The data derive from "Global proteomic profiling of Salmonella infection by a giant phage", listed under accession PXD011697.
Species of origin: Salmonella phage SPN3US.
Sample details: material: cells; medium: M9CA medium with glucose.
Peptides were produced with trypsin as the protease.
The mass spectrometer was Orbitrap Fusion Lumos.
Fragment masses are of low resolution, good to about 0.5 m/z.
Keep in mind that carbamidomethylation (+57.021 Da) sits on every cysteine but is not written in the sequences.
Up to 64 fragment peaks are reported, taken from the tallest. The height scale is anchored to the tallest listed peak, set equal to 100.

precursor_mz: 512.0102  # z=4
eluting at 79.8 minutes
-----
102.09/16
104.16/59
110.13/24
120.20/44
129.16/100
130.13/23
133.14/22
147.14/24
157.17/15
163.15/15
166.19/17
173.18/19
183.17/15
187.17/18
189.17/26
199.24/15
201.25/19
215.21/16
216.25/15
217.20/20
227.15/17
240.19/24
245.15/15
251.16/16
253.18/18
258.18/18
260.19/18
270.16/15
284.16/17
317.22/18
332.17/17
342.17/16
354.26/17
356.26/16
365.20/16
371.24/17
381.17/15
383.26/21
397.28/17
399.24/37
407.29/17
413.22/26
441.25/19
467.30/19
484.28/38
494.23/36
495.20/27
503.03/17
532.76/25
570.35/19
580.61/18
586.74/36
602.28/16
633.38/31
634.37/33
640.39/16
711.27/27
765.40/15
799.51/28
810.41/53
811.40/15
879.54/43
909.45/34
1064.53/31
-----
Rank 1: MGVCGNFSKPFLHYFLK
Reliability: 99%
Other possibilities: none in contention
Molecular formula: C97H141N23O22S2
Theoretical neutral mass: 2044.0063 Da
Precursor error: +2.6 ppm
Cleavages seen: 11 of 16
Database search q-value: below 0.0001
Measured neutral mass: 2044.012 Da
Identified fragments: y1-H2O 129.16; immonium M 104.16; immonium F 120.20; y14++ 879.54; y7++ 484.28; y14+++ 586.74; y8 1064.53; y13++ 799.51; b2 189.17; y8++ 532.76; y1 147.14; immonium H 110.13; y4 570.35; y2 260.19; y3 407.29; y5++ 354.26; b6-NH3 602.28; y10++ 640.39; b3-H2O 270.16